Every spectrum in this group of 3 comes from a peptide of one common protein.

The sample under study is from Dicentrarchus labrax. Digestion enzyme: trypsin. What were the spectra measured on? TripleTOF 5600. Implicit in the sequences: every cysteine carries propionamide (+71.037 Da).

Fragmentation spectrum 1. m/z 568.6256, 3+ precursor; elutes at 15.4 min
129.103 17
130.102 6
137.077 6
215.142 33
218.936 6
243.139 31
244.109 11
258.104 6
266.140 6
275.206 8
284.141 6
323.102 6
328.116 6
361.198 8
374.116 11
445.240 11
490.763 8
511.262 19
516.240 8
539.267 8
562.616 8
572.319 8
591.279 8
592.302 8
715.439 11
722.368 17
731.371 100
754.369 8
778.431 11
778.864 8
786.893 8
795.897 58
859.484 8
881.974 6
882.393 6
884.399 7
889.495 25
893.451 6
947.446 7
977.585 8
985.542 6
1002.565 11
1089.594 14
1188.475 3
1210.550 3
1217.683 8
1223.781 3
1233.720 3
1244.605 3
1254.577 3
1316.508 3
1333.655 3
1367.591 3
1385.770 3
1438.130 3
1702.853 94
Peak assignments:
275.206 y2
715.439 y6
889.495 y7
1002.565 y8
1089.594 y9
1217.683 y10
731.371 y12^2
795.897 y13^2
243.139 b2
129.103 y1-H2O
985.542 y8-NH3
722.368 y12-H2O^2
786.893 y13-H2O^2
215.142 a2
562.616 precursor-H2O^3
374.116 internal EDE
Putative IDs: {"IEDEQSLCAQLQKK": "firm"}

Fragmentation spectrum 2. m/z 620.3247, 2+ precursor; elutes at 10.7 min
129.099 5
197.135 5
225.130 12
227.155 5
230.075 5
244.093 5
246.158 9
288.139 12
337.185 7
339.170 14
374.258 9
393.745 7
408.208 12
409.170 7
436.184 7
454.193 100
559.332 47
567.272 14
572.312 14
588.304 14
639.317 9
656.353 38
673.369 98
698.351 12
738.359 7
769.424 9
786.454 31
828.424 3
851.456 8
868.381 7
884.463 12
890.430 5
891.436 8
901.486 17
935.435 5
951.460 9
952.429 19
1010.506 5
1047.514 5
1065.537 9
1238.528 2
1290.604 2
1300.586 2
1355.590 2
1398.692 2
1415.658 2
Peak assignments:
246.158 y2
374.258 y3
559.332 y5
673.369 y6
337.185 y6^2
786.454 y7
901.486 y8
339.170 b3
454.193 b4
567.272 b5
1065.537 b10
656.353 y6-NH3
769.424 y7-NH3
884.463 y8-NH3
436.184 b4-H2O
1047.514 b10-H2O
230.075 internal ND
Putative IDs: {"(pyro)-QLNDINGQKAR": "firm"}

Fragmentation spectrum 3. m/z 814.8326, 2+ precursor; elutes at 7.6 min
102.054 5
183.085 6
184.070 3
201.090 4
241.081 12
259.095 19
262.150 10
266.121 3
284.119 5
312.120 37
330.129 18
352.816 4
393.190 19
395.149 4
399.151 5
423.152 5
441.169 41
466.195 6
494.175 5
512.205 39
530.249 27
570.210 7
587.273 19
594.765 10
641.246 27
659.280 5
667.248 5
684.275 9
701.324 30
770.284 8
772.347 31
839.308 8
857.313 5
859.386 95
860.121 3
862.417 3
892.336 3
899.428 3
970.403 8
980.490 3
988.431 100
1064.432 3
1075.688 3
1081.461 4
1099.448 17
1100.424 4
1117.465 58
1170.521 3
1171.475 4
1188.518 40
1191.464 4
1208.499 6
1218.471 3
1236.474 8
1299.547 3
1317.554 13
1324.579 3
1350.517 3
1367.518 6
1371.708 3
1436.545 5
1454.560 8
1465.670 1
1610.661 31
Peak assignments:
262.150 y2
393.190 y3
530.249 y4
587.273 y5
701.324 y6
772.347 y7
859.386 y8
988.431 y9
1117.465 y10
1188.518 y11
594.765 y11^2
1317.554 y12
659.280 y12^2
312.120 b3
441.169 b4
512.205 b5
641.246 b6
770.284 b7
857.313 b8
1236.474 b12
1367.518 b13
684.275 b13^2
1454.560 b14
970.403 y9-H2O
1099.448 y10-H2O
1100.424 y10-NH3
1171.475 y11-NH3
1299.547 y12-H2O
423.152 b4-H2O
839.308 b8-H2O
1218.471 b12-H2O
1350.517 b13-NH3
1436.545 b14-H2O
284.119 a3
241.081 internal EE-H2O
259.095 internal EE
330.129 internal AEE
Putative IDs: {"(pyro)-QAEEAEESANGHMSR": "firm"}

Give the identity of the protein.
Myosin-7B (LOC127361202, A0A8P4GME8).